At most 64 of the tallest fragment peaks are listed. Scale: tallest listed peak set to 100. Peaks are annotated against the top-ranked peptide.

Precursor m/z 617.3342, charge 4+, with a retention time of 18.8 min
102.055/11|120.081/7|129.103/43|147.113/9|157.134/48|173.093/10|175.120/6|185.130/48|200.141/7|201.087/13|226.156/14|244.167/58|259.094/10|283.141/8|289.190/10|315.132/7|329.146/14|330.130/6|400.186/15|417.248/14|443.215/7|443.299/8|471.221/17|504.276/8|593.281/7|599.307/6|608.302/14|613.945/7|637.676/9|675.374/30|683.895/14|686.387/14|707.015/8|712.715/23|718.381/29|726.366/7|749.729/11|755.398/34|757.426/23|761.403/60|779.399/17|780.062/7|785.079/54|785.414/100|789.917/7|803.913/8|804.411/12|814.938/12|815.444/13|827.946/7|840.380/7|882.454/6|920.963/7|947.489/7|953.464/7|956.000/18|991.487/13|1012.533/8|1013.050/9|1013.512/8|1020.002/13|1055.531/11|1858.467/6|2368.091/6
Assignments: 147.113 -> y1 +K, 244.167 -> y2 +P, 443.299 -> y4 +AK, 686.387 -> y6 +NE, 683.895 -> y13(2+), 757.426 -> y14(2+) +F, 814.938 -> y15(2+) +D, 956.000 -> y18(2+) +N[-17.0265]GK, 637.676 -> y18(3+), 1012.533 -> y19(2+) +L, 675.374 -> y19(3+), 718.381 -> y20(3+) +E, 761.403 -> y21(3+) +E, 785.079 -> y22(3+) +A, 185.130 -> b2 +LA, 443.215 -> b4 +EE, 953.464 -> b9, 129.103 -> y1-18, 226.156 -> y2-18, 947.489 -> y18-17(2+), 882.454 -> b17-17(2+), 157.134 -> a2, 173.093 -> int. AE-28, 200.141 -> int. AK, 201.087 -> int. AE, 259.094 -> int. EE, 283.141 -> int. N[-17.0265]GK, 315.132 -> int. NEA, 330.130 -> int. AEE, 102.055 -> imm(E), 120.081 -> imm(F), 785.414 -> y22(3+)+i, 815.444 -> y15(2+)+i
Sequence: LAEELN[-17.0265]GKDFGGRPLTVNEAKPK
P(correct): 70%
Other possibilities: none close

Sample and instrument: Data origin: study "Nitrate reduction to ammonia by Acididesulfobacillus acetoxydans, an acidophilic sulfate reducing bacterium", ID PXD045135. The material is from Acididesulfobacillus acetoxydans. Protein digestion was performed with trypsin. The fragmentation method was HCD, and the measurements were made on Orbitrap Exploris 480.